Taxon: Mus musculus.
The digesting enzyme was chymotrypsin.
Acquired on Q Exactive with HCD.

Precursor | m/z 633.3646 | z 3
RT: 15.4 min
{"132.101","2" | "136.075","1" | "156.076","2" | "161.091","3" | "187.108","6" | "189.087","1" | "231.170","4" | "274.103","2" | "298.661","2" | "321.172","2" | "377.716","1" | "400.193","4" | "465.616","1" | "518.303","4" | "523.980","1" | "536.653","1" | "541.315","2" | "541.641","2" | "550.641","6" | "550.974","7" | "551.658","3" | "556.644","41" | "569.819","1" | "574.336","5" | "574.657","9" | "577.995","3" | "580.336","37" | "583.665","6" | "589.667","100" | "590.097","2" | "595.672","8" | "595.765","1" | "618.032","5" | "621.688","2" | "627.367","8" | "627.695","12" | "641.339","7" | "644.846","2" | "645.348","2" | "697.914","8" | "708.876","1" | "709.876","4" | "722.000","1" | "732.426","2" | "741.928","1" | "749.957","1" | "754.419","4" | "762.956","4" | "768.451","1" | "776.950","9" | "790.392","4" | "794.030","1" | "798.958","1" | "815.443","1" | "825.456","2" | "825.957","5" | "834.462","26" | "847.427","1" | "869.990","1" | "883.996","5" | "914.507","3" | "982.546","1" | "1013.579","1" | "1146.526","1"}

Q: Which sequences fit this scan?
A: GARDIQIVERKKSADVL
Assignment confidence: very strong

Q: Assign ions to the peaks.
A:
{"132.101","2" y1 | "136.075","1" n/a | "156.076","2" n/a | "161.091","3" n/a | "187.108","6" n/a | "189.087","1" n/a | "231.170","4" y2 | "274.103","2" int(SAD) | "298.661","2" n/a | "321.172","2" b6++ | "377.716","1" b7++ | "400.193","4" b4 | "465.616","1" n/a | "518.303","4" n/a | "523.980","1" n/a | "536.653","1" n/a | "541.315","2" n/a | "541.641","2" n/a | "550.641","6" n/a | "550.974","7" n/a | "551.658","3" n/a | "556.644","41" n/a | "569.819","1" b10++ | "574.336","5" n/a | "574.657","9" n/a | "577.995","3" n/a | "580.336","37" n/a | "583.665","6" n/a | "589.667","100" n/a | "590.097","2" n/a | "595.672","8" n/a | "595.765","1" n/a | "618.032","5" n/a | "621.688","2" n/a | "627.367","8" p-H2O+++ | "627.695","12" p-NH3+++ | "641.339","7" b6 | "644.846","2" n/a | "645.348","2" n/a | "697.914","8" b12++ | "708.876","1" n/a | "709.876","4" n/a | "722.000","1" n/a | "732.426","2" b13-H2O++ | "741.928","1" n/a | "749.957","1" y13++ | "754.419","4" b7 | "762.956","4" n/a | "768.451","1" n/a | "776.950","9" b14++ | "790.392","4" n/a | "794.030","1" n/a | "798.958","1" y14-NH3++ | "815.443","1" n/a | "825.456","2" b15-H2O++ | "825.957","5" n/a | "834.462","26" b15++ | "847.427","1" n/a | "869.990","1" n/a | "883.996","5" b16++ | "914.507","3" n/a | "982.546","1" n/a | "1013.579","1" n/a | "1146.526","1" n/a}

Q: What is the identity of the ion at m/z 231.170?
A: The peak at m/z 231.170 belongs to y2, i.e. the last 2 residues (VL), charge 1+.

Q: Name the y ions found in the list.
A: y1, y2 and y13.

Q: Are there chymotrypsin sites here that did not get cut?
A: It has none.

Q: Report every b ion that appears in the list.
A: b4, b6, b7, b10, b12, b14, b15 and b16.